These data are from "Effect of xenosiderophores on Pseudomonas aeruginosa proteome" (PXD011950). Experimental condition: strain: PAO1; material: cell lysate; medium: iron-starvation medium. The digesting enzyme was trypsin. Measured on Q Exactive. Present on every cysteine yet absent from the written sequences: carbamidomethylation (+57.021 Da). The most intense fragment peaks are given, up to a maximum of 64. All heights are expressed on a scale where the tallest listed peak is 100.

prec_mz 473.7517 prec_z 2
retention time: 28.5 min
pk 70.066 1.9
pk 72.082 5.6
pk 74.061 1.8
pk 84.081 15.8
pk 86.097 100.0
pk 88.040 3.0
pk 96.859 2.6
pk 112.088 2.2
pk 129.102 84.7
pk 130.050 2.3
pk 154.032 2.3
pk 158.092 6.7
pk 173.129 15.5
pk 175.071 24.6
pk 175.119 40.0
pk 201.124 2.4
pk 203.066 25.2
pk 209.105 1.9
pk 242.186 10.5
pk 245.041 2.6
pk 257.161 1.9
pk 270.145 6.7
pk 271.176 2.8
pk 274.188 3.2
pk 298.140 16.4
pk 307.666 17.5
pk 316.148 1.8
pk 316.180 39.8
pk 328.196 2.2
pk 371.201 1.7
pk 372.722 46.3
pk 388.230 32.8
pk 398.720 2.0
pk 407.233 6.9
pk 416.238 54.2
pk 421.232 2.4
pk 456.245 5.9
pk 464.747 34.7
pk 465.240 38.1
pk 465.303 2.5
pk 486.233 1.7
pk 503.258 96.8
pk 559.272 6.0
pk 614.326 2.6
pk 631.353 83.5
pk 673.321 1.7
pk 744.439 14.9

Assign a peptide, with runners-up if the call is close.
DSLKDNVR (0.99)

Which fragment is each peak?
Imm-L/I = 86.097 | y_4 = 503.258 | y_5 = 631.353 | y_7 2+ = 416.238 | y_6 2+ = 372.722 | y_1 = 175.119 | y_5 2+ = 316.180 | precursor-NH3 2+ = 465.240 | precursor-H2O 2+ = 464.747 | y_3 = 388.230 | b_2 = 203.066 | a_2 = 175.071 | y_5-NH3 2+ = 307.666 | b_3-H2O = 298.140 | Imm-K-NH3 = 84.081 | int(SL-CO) = 173.129 | y_6 = 744.439 | int(LK) = 242.186 | y_7-H2O 2+ = 407.233 | y_1-NH3 = 158.092 | b_5 = 559.272 | Imm-V = 72.082 | y_2 = 274.188 | a_1 = 88.040 | y_5-NH3 = 614.326 | int(SL) = 201.124 | Imm-R-NH3 = 112.088 | y_2-NH3 = 257.161 | b_3 = 316.148 | y_4-NH3 = 486.233 | b_6 = 673.321 | y_3-NH3 = 371.201